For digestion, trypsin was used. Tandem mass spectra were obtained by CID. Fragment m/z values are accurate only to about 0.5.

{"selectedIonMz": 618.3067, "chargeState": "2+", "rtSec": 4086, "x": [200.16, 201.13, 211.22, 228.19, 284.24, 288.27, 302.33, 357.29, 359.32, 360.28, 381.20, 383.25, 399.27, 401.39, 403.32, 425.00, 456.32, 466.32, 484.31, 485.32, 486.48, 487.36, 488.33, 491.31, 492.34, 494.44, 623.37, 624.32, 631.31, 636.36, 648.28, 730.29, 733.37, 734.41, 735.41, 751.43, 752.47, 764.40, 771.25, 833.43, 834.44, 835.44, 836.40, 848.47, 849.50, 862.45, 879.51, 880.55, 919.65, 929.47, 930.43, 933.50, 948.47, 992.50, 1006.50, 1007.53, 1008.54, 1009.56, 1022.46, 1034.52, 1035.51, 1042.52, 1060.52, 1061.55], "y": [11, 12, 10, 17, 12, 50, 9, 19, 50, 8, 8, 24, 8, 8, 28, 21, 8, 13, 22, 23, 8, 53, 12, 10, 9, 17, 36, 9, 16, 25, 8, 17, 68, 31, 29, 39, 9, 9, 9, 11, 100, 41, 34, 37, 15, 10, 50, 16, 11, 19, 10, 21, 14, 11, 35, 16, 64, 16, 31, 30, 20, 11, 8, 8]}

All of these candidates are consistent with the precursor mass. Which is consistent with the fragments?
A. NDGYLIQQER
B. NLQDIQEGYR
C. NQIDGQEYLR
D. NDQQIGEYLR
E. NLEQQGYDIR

(E)

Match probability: 99%
Peak identities:
200.16,a2+
211.22,b2-NH3+
228.19,b2+
288.27,y2+
357.29,b3+
403.32,y3+
485.32,b4+
486.48,b4+ iso1
623.37,y5+
624.32,y5+ iso1
751.43,y6+
752.47,y6+ iso1
833.43,b7+
862.45,y7-NH3+
879.51,y7+
880.55,y7+ iso1
948.47,b8+
1008.54,y8+
1009.56,y8+ iso1
1061.55,b9+